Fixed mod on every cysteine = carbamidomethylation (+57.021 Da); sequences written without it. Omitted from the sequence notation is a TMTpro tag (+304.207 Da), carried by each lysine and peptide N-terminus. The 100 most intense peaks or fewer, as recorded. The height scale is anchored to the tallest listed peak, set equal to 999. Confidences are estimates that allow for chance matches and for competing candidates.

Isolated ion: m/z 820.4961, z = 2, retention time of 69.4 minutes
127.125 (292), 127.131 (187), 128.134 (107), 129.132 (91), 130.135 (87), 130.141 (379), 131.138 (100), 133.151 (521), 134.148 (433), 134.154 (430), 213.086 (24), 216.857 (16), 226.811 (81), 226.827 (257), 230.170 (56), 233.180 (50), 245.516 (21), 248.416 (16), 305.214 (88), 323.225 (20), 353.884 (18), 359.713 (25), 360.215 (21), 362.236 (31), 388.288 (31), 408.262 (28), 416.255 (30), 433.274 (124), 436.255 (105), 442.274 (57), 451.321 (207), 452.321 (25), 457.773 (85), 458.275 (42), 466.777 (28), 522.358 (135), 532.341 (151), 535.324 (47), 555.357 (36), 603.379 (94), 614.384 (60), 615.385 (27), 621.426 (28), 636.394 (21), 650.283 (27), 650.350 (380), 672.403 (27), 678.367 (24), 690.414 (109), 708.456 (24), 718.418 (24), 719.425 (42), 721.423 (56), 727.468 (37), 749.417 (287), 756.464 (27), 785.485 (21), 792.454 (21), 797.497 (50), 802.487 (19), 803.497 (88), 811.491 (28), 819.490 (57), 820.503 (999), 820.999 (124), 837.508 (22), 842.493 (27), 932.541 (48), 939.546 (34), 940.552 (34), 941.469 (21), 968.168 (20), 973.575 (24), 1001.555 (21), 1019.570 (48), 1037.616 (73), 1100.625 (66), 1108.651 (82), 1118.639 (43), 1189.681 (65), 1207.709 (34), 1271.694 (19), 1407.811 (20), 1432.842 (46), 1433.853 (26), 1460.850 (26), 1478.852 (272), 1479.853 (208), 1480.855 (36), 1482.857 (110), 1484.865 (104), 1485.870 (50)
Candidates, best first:
1. GAVASLT[Formyl]SVAK (highly likely, 90%)
PTMs: formylation on T7 | Calculated monoisotopic mass: 1638.9802 Da | Error: -1.5 ppm | Share of listed intensity explained: 62% | Bonds covered: 10 of 10 | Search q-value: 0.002
Identified fragments: 451.321: y1 | 522.358: y2 | 621.426: y3 | 708.456: y4 | 837.508: y5 | 1037.616: y7 | 1108.651: y8 | 362.236: b1 | 433.274: b2 | 532.341: b3 | 603.379: b4 | 690.414: b5 | 803.497: b6 | 932.541: b7 | 1019.570: b8 | 1118.639: b9 | 1189.681: b10 | 672.403: b5-H2O | 785.485: b6-H2O | 1001.555: b8-H2O | 1100.625: b9-H2O | 811.491: p-H2O^2 | 820.503: p^2 | 305.214: whole tag | 127.125: reporter ion | 127.131: reporter ion | 128.134: reporter ion | 129.132: reporter ion | 130.135: reporter ion | 130.141: reporter ion | 131.138: reporter ion | 133.151: reporter ion | 134.148: reporter ion | 134.154: reporter ion | 452.321: y1 iso1 | 820.999: p^2 iso1

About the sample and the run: The digestion used trypsin. Acquired on Orbitrap Fusion Lumos.